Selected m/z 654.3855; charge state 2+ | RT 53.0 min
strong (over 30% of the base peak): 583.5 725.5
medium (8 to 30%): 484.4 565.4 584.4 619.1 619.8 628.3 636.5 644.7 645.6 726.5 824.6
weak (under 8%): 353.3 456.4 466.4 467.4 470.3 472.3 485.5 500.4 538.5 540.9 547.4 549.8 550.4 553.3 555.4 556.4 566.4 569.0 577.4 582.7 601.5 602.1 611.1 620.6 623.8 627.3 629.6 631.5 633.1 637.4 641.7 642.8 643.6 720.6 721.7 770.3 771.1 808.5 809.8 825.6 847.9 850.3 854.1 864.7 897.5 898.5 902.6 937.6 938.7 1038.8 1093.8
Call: LGVTLVPQPEVR, firm, 99%
Modifications: none
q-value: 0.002
Protein: Dedicator of cytokinesis protein 3 (Dock3, Q8CIQ7)
Position in protein: 1097-1108
Taxon: Mus musculus
Neutral mass: 1306.756 Da
Cleavage: one end was not made by the enzyme
Explained peaks:
353.3  b4-H2O
456.4  a5
466.4  b5-H2O
484.4  b5
485.5  b5 13C
500.4  y4
565.4  b6-H2O
566.4  b6-H2O 13C
583.5  b6
584.4  b6 13C
628.3  y5
725.5  y6
726.5  y6 13C
808.5  b8
824.6  y7
825.6  y7 13C
937.6  y8
938.7  y8 13C

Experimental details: Material from Mus musculus was analysed. Experimental condition: run type: fraction series; material: brain; extract: whole proteome, in-gel tryptic digest; fraction: 3. The proteins had been digested by trypsin. These are CID spectra acquired on LTQ Orbitrap. Fragment tolerance: 0.5 m/z.